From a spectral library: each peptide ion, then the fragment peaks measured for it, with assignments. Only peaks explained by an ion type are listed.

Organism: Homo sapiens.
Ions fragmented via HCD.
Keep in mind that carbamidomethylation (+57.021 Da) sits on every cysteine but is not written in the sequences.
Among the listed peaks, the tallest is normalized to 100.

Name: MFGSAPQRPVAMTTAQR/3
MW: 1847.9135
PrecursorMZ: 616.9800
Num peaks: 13
120.0835 12 imm. F
279.1174 6 b2
336.1377 3 b3
576.3093 3 y5
669.8557 4 y12-NH3²⁺
678.3670 40 y12²⁺
713.8862 11 y13²⁺
757.4046 15 y14²⁺
776.9036 3 y15-H2O²⁺
778.3898 3 y7
785.9120 100 y15²⁺
859.4465 29 y16²⁺
974.5114 8 y9
Conf.: almost certain